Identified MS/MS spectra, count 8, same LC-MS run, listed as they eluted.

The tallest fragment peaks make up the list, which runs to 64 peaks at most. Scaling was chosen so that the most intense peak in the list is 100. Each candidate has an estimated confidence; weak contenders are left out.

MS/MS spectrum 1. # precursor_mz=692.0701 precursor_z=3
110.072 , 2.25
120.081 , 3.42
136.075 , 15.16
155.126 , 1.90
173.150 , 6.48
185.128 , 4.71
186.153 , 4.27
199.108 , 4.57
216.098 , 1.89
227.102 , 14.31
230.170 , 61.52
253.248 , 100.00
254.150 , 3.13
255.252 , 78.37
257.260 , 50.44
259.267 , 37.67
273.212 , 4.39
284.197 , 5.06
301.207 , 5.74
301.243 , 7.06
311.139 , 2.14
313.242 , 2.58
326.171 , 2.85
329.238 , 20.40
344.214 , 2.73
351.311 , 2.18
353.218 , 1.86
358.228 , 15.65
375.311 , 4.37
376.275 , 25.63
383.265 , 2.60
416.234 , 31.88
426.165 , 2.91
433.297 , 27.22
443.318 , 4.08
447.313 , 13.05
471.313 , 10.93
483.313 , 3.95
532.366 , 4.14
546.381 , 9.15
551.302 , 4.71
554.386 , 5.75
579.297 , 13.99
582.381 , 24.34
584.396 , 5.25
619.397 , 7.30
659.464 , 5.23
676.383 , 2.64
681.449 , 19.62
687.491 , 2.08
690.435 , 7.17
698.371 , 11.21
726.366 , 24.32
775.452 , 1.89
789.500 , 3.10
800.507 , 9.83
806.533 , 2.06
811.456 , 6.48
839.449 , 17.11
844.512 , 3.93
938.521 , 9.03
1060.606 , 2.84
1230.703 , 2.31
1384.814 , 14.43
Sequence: [TMT6plex]-VPGVVYTNPEVASVGK[TMT6plex]
Match confidence: 99%
Modifications: a TMT 6/10/11-plex tag on the N-terminus and a TMT 6/10/11-plex tag on K16 | Precursor error: +0.4 ppm | Cleavages seen: 11 of 15 | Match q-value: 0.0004 | Species: Pisum sativum
Peak labels: 136.075 is imm. Y, 230.170 is tag ion, 254.150 is int(PGV), 301.243 is a1, 326.171 is int(PEV), 329.238 is b1, 353.218 is int(PGVV), 376.275 is y1, 433.297 is y2, 483.313 is b3, 532.366 is y3, 554.386 is a4, 582.381 is b4, 619.397 is y4, 681.449 is b5, 690.435 is y5, 789.500 is y6, 844.512 is b6
Likely co-fragmented peptide: [TMT6plex]-ADYFLVAK[TMT6plex], charge 2, m/z 692.92; its peaks: 416.234 is b2, 447.313 is y2, 546.381 is y3, 579.297 is b3, 659.464 is y4, 726.366 is b4, 806.533 is y5, 839.449 is b5, 938.521 is b6

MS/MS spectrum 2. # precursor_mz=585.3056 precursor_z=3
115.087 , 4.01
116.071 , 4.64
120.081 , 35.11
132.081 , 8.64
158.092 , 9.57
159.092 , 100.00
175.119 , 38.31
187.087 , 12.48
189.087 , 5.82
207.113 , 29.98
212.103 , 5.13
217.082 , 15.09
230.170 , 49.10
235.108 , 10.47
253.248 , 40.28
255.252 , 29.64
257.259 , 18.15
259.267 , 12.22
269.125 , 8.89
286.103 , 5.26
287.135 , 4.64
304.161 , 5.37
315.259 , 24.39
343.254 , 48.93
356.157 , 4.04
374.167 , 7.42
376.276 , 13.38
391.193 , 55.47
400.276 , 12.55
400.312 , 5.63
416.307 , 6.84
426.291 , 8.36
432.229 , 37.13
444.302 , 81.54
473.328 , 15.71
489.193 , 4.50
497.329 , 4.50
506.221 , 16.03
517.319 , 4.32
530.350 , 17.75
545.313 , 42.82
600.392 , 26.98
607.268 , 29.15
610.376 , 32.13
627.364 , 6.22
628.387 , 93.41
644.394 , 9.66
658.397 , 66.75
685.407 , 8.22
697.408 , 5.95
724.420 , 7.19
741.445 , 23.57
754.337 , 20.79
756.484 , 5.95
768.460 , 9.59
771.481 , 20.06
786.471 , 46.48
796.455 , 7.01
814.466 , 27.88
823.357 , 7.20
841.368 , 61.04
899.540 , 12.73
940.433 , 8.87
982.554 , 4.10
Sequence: [TMT6plex]-ITPSWVSFTDSER
Match confidence: 99%
Modifications: a TMT 6/10/11-plex tag on the N-terminus | Precursor error: +3.7 ppm | Cleavages seen: 11 of 12 | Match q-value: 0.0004 | Species: Pisum sativum
Peak labels: 120.081 is imm. F, 158.092 is y1-NH3, 159.092 is imm. W, 175.119 is y1, 189.087 is int(TD-CO), 207.113 is int(SF-CO), 217.082 is int(TD), 230.170 is tag ion, 235.108 is int(SF), 287.135 is y2-NH3, 304.161 is y2, 315.259 is a1, 343.254 is b1, 374.167 is y3-NH3, 391.193 is y3, 416.307 is a2, 426.291 is b2-H2O, 444.302 is b2, 489.193 is y4-NH3, 506.221 is y4, 600.392 is a4, 607.268 is y5, 610.376 is b4-H2O, 628.387 is b4, 754.337 is y6, 786.471 is a5, 796.455 is b5-H2O, 814.466 is b5, 823.357 is y7-H2O, 841.368 is y7, 940.433 is y8, 982.554 is b7-H2O

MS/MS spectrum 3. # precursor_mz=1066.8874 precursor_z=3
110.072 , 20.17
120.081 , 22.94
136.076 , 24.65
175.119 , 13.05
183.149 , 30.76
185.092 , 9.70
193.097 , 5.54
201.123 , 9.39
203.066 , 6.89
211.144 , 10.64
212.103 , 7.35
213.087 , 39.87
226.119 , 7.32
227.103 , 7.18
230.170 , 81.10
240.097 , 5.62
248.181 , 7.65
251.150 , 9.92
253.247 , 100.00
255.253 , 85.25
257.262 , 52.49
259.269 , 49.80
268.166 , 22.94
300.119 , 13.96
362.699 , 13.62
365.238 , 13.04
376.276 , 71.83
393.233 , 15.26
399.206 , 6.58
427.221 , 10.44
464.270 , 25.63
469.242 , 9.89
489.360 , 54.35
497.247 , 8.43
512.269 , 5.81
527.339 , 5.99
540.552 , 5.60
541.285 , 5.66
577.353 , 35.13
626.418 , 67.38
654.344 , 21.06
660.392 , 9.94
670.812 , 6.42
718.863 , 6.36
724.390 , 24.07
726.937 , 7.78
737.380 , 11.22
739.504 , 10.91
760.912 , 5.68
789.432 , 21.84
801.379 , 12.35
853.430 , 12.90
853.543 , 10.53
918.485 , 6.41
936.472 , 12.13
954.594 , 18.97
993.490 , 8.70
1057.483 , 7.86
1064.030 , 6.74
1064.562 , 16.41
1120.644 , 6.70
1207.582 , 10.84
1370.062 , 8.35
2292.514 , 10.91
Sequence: [TMT6plex]-YALM[Oxidation]EM[Oxidation]GYDSPDLPIGMVTNLHLK[TMT6plex]
Match confidence: 85%
Other possibilities: [TMT6plex]-YALM[Oxidation]EMGYDSPDLPIGM[Oxidation]VTNLHLK[TMT6plex] (confidence 10%)
Too few site-determining ions to place the modification firmly.
Modifications: a TMT 6/10/11-plex tag on the N-terminus, oxidation on M4, oxidation on M6 and a TMT 6/10/11-plex tag on K24 | Precursor error: +5.8 ppm | Cleavages seen: 13 of 23 | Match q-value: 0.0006 | Species: Pisum sativum
Peak labels for the leading candidate: 110.072 is imm. H, 136.076 is imm. Y, 230.170 is tag ion, 268.166 is int(PIG), 300.119 is int(DSP), 365.238 is a1, 376.276 is y1, 393.233 is b1, 399.206 is int(PIGM), 464.270 is b2, 489.360 is y2, 527.339 is y7^2, 577.353 is b3, 626.418 is y3, 660.392 is b4-CH4SO, 724.390 is b4, 739.504 is y4, 789.432 is b5-CH4SO, 853.430 is b5, 853.543 is y5, 936.472 is b6-CH4SO, 954.594 is y6, 993.490 is b7-CH4SO, 1057.483 is b7

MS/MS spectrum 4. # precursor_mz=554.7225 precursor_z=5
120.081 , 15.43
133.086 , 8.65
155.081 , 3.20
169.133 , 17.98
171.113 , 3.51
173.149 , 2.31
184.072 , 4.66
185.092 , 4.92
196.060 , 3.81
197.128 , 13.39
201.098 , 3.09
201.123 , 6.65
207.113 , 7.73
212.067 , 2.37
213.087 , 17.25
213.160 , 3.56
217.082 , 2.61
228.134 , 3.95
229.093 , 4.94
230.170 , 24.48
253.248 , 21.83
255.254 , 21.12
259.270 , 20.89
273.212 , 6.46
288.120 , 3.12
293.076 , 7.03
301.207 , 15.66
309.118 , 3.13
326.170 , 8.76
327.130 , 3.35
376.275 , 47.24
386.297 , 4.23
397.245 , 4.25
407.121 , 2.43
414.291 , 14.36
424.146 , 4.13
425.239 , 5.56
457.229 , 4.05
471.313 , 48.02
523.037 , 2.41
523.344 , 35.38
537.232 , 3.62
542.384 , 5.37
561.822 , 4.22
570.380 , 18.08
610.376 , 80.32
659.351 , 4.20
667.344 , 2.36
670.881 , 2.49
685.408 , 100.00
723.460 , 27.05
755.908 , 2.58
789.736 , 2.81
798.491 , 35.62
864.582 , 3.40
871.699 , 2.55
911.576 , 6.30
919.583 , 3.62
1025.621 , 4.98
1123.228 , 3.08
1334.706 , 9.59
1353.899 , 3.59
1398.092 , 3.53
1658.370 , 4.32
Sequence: [TMT6plex]-AIGVDLLNNPDLVATDPVISFK[TMT6plex]
Match confidence: 99%
Modifications: a TMT 6/10/11-plex tag on the N-terminus and a TMT 6/10/11-plex tag on K22 | Precursor error: +1.1 ppm | Cleavages seen: 13 of 21 | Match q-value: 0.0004 | Species: Pisum sativum
Peak labels: 120.081 is imm. F, 169.133 is int(PV-CO), 171.113 is int(IG), 185.092 is int(PD-CO), 197.128 is int(PV), 201.098 is int(NN-CO), 201.123 is int(IS), 213.087 is int(PD), 213.160 is int(LV), 217.082 is int(TD), 228.134 is int(LN), 229.093 is int(NN), 230.170 is tag ion, 273.212 is a1, 288.120 is int(ATD), 301.207 is b1, 326.170 is int(PDL), 327.130 is int(NPD), 376.275 is y1, 386.297 is a2, 397.245 is int(PVIS), 414.291 is b2, 425.239 is int(PDLV), 471.313 is b3, 523.344 is y2, 542.384 is a4, 570.380 is b4, 610.376 is y3, 685.408 is b5, 723.460 is y4, 798.491 is b6, 911.576 is b7, 919.583 is y6, 1025.621 is b8, 1334.706 is b11-NH3

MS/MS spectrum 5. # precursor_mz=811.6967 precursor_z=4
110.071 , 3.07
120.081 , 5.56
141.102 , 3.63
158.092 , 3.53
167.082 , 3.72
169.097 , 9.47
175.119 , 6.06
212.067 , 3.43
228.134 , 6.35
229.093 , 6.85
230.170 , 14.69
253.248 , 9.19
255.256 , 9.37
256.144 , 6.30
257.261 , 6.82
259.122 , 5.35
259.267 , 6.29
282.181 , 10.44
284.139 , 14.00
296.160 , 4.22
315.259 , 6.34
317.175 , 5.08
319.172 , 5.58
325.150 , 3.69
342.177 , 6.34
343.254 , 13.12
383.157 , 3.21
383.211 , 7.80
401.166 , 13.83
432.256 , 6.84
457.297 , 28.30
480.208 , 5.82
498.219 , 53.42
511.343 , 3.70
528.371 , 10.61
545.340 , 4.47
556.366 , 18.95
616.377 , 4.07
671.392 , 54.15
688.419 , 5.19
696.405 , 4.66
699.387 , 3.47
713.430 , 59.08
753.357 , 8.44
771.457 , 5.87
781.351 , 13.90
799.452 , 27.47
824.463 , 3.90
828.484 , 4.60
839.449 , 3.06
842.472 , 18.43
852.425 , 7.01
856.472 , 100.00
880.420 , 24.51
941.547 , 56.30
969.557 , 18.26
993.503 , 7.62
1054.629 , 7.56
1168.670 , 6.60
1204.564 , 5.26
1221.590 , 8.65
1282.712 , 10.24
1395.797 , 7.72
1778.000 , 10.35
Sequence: [TMT6plex]-LNVDQGIPPTSDPWVINNIVEPALLSGR
Match confidence: 99%
Modifications: a TMT 6/10/11-plex tag on the N-terminus | Precursor error: +2.3 ppm | Cleavages seen: 20 of 27 | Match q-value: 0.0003 | Species: Pisum sativum
Peak labels: 141.102 is int(PA-CO), 158.092 is y1-NH3, 169.097 is int(PA), 175.119 is y1, 228.134 is int(IN), 229.093 is int(NN), 230.170 is tag ion, 256.144 is int(PW-CO), 282.181 is int(PAL), 284.139 is int(PW), 296.160 is int(PPT), 315.259 is a1, 319.172 is y3, 342.177 is int(INN), 343.254 is b1, 383.211 is int(PWV), 401.166 is int(PTSD), 432.256 is y4, 457.297 is b2, 498.219 is int(PPTSD), 528.371 is a3, 545.340 is y5, 556.366 is b3, 616.377 is y6, 671.392 is b4, 696.405 is y7-NH3, 713.430 is y7, 771.457 is a5, 799.452 is b5, 824.463 is y8-H2O, 839.449 is b6-NH3, 842.472 is y8, 856.472 is b6, 941.547 is y9, 969.557 is b7, 1054.629 is y10, 1168.670 is y11, 1282.712 is y12, 1395.797 is y13, 1778.000 is y16

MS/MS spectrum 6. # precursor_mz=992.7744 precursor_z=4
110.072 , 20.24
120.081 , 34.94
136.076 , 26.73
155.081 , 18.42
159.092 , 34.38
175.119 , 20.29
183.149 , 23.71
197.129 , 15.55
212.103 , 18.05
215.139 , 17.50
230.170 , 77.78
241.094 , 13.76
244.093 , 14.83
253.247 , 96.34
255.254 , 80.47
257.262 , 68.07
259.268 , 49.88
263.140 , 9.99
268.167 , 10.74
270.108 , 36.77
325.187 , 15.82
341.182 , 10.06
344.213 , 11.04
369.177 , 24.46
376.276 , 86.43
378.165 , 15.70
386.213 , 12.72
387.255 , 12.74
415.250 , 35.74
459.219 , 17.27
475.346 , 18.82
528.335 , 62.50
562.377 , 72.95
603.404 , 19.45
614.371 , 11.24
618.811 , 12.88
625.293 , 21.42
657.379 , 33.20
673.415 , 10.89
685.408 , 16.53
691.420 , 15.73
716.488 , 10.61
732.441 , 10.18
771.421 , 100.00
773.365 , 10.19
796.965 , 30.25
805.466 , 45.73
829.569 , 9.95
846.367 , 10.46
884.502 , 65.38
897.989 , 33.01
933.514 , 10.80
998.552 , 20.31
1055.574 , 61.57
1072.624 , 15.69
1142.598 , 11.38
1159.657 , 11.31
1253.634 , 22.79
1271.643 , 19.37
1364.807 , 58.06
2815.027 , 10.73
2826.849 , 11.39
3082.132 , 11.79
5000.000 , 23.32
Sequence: [TMT6plex]-NAIENLNGSELLTQTIYVDWAFSSGPINESVK[TMT6plex]
Match confidence: 99%
Modifications: a TMT 6/10/11-plex tag on the N-terminus and a TMT 6/10/11-plex tag on K32 | Precursor error: +1.6 ppm | Cleavages seen: 17 of 31 | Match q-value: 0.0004 | Species: Pisum sativum
Peak labels: 120.081 is imm. F, 136.076 is imm. Y, 155.081 is int(GP), 159.092 is imm. W, 197.129 is int(LT-H2O), 215.139 is int(LT), 230.170 is tag ion, 244.093 is int(EN), 263.140 is int(YV), 268.167 is int(GPI), 325.187 is int(PIN), 344.213 is b1, 376.276 is y1, 378.165 is int(YVD), 387.255 is a2, 415.250 is b2, 475.346 is y2, 528.335 is b3, 562.377 is y3, 657.379 is b4, 673.415 is y4-H2O, 691.420 is y4, 771.421 is b5, 805.466 is y5, 884.502 is b6, 998.552 is b7, 1055.574 is b8, 1072.624 is y8, 1142.598 is b9, 1159.657 is y9, 1253.634 is b10-H2O, 1271.643 is b10

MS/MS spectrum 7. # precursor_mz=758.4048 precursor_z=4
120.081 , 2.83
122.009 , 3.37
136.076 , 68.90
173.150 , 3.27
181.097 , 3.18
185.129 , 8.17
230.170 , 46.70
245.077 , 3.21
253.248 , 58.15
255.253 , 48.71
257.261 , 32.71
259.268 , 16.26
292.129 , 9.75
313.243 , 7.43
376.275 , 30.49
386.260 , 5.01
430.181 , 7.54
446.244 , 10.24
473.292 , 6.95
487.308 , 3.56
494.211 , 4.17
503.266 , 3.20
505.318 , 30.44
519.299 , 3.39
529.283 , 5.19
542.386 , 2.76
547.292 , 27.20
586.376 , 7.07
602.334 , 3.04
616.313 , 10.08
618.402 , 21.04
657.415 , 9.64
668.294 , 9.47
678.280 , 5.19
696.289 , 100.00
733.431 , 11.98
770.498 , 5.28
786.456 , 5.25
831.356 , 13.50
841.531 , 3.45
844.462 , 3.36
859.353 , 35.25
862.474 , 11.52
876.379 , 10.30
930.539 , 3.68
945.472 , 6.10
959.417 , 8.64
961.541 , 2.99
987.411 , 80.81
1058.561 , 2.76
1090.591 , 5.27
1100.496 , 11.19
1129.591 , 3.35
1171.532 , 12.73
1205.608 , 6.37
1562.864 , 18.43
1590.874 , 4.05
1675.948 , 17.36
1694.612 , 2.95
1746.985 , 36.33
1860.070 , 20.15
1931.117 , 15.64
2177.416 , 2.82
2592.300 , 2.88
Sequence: [+229.1629]-SETC[+45.9877]YQIALAIK[+229.1629]DEVEDLEK[+229.1629]
Match confidence: 90%
Peak labels: 136.076 is imm. Y, 185.129 is int(IA), 230.170 is tag ion, 245.077 is int(DE), 292.129 is int(YQ), 376.275 is y1, 446.244 is b2, 473.292 is int(K[+229.1629]D), 487.308 is y2-H2O, 505.318 is y2, 519.299 is a3, 529.283 is b3-H2O, 542.386 is int(AIK[+229.1629]), 547.292 is b3, 586.376 is int(IK[+229.1629]D), 602.334 is int(K[+229.1629]DE), 618.402 is y3, 657.415 is int(AIK[+229.1629]D), 668.294 is a4, 678.280 is b4-H2O, 696.289 is b4, 733.431 is y4, 831.356 is a5, 844.462 is y5-H2O, 859.353 is b5, 862.474 is y5, 930.539 is y12^2, 959.417 is a6, 961.541 is y6, 987.411 is b6, 1090.591 is y7, 1100.496 is b7, 1171.532 is b8, 1205.608 is y8, 1562.864 is y9, 1675.948 is y10, 1746.985 is y11, 1860.070 is y12, 1931.117 is y13

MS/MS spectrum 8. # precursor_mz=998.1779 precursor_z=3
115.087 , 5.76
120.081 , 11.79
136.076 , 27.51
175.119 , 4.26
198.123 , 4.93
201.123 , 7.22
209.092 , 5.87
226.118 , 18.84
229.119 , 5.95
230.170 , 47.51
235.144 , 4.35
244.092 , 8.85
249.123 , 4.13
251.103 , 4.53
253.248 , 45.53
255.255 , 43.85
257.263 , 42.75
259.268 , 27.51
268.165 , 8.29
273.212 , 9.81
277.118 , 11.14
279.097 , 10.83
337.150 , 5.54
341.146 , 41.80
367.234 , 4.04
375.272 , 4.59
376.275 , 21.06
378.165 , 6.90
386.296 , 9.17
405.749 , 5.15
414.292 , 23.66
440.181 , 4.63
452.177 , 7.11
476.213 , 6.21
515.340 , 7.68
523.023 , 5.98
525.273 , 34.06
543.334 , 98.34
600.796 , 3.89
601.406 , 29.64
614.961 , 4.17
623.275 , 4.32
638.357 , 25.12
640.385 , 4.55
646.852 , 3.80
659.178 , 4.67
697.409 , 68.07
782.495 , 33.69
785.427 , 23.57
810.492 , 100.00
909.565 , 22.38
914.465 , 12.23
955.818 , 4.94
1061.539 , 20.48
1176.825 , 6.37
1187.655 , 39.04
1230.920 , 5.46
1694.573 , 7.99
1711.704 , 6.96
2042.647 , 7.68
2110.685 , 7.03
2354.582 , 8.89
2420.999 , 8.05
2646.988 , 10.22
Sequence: [+229.1629]-ALEPGLVYDIQPQDYFEFLC[+45.9877]K[+229.1629]
Match confidence: 90%
Species: Pisum sativum
Peak labels: 120.081 is imm. F, 136.076 is imm. Y, 198.123 is int(QP-CO), 201.123 is int(DI-CO), 226.118 is int(QP), 229.119 is int(DI), 230.170 is tag ion, 244.092 is int(QD), 249.123 is int(FE-CO), 251.103 is int(YD-CO), 268.165 is int(PGL), 273.212 is a1, 277.118 is int(FE), 279.097 is int(YD), 341.146 is int(PQD), 367.234 is int(PGLV), 376.275 is y1, 378.165 is int(VYD), 386.296 is a2, 414.292 is b2, 440.181 is int(YFE), 515.340 is a3, 525.273 is y2, 543.334 is b3, 638.357 is y3, 640.385 is b4, 697.409 is b5, 782.495 is a6, 785.427 is y4, 810.492 is b6, 909.565 is b7, 914.465 is y5, 1061.539 is y6, 1187.655 is b9

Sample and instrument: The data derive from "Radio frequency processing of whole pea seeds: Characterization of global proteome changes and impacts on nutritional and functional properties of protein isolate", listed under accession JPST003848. Sample species: Lathyrus oleraceus subsp. oleraceus. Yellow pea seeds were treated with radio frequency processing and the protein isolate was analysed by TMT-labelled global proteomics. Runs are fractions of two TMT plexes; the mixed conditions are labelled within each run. Protein digestion was performed with trypsin. Spectra were acquired on Q Exactive.